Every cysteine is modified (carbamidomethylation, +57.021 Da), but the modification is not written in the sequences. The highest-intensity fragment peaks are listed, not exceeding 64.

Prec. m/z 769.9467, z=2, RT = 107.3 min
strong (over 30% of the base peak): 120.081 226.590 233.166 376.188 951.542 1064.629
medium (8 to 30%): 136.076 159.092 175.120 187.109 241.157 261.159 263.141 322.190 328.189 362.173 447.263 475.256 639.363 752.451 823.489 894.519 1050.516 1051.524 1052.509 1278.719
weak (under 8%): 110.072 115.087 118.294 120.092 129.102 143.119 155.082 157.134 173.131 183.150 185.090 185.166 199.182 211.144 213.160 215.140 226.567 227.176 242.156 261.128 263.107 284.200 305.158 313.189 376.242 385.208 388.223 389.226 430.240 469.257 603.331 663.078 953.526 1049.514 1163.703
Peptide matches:
1) LFDVLGAAIGLFFR (0.99)
Modified residues: none
Calculated monoisotopic mass: 1537.8657 Da
Backbone bonds with an ion: 11 of 13
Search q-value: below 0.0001
Precursor neutral mass: 1537.879 Da
Stretches of unproven order: L1-F2, G10-L11
Ions assigned:
120.081 Imm-F
175.120 y1
185.166 VL-CO internal
213.160 VL internal
233.166 a2
261.159 b2
305.158 y2-NH3
313.189 LGAA internal
322.190 y2
328.189 DVL internal
362.173 FDV internal
376.188 b3
385.208 DVLG internal
447.263 a4
469.257 y3
475.256 b4
639.363 y5
752.451 y6
823.489 y7
894.519 y8
951.542 y9
1064.629 y10
1163.703 y11
1278.719 y12

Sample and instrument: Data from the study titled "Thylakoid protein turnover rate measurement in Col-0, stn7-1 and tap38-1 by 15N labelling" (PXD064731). Organism of origin: Arabidopsis thaliana. Sample conditions: strain: Col-0; genotype: wild type; treatment: 15N metabolic labelling. Peptides were generated by digestion with trypsin. Data were collected with HCD fragmentation on Orbitrap Exploris 240.